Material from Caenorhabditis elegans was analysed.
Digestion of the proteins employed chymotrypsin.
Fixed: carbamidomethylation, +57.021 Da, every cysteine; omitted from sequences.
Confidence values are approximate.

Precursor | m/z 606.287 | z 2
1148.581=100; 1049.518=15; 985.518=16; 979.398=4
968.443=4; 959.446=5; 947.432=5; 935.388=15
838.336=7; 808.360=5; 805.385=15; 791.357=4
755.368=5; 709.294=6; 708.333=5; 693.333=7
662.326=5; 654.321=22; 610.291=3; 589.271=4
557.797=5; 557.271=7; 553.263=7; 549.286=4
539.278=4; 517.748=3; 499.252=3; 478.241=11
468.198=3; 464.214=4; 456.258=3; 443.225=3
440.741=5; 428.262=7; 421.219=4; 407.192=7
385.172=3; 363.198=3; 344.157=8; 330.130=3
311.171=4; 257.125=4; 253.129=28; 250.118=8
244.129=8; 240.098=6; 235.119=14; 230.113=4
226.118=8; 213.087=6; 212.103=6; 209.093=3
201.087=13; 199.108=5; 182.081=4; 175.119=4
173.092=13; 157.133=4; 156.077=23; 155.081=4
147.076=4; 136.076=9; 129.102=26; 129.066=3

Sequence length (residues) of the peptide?
It has 11 residues.

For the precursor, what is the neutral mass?
The m/z less the proton mass (1.00728), all multiplied by 2, is 1210.559 Da.

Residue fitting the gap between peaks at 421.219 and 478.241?
The difference is 57.022, which corresponds to glycine (G), residue mass 57.021.

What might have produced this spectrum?
1. KDYPTEGPAPH [99%]

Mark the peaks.
ion	m/z
y(1)	156.077
y(2)	253.129
y(4)	421.219
y(5)	478.241
y(7)	708.333
y(8)	805.385
y(9)	968.443
b(2)	244.129
b(3)	407.192
b(7)	791.357
b(9)	959.446
y(2)-H2O	235.119
y(6)-H2O	589.271
b(2)-H2O	226.118
int PTEG	385.172
int PTEGPA	553.263
imm(Y)	136.076

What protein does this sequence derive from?
NADH dehydrogenase [ubiquinone] 1 beta subcomplex subunit 5, mitochondrial (ndub-5, H2KYV1), residues 83 to 93.